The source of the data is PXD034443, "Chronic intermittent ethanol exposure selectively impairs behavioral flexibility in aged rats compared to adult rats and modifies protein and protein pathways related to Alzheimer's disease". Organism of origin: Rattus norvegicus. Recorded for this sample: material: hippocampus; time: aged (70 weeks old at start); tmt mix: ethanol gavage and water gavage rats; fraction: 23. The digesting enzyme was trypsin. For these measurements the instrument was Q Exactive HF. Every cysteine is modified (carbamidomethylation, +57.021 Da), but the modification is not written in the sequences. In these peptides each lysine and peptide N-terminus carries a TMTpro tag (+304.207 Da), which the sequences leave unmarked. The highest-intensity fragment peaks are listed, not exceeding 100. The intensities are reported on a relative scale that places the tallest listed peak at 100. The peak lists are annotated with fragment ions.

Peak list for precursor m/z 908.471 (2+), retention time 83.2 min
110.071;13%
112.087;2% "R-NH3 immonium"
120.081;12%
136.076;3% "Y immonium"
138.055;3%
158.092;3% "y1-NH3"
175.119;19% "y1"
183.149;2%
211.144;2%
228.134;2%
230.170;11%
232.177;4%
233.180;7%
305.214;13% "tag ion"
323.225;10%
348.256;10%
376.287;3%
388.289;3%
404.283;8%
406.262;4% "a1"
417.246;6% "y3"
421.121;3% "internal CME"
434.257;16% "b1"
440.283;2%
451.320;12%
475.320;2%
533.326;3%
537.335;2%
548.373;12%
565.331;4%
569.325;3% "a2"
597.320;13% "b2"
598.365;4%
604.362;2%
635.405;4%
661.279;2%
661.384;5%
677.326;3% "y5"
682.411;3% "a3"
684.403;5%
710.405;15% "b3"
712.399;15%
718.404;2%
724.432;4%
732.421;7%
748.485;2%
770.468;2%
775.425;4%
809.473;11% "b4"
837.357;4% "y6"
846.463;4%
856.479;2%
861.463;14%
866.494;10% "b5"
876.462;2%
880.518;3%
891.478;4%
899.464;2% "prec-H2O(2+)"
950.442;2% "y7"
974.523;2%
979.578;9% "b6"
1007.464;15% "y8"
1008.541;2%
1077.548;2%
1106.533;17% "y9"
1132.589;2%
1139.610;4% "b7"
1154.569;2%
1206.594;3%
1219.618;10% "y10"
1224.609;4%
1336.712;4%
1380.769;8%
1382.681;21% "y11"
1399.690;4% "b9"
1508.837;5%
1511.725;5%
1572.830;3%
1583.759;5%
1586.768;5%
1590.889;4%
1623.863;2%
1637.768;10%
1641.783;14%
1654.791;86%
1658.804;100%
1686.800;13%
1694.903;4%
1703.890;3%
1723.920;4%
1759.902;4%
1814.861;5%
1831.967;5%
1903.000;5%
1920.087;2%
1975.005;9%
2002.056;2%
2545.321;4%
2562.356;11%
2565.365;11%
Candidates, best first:
- EYIVGLCMEIER (0.99)
Modifications: only the fixed ones | Elemental formula: C73[13C]7H131N17[15N]2O24S2 | Calculated monoisotopic mass: 1814.9231 Da | Explained intensity: 27% | Bond coverage: 9 of 11 | Taxon: Rattus norvegicus | Neutral mass: 1814.927 Da | Order not shown by the fragments: M8-E9, I10-E11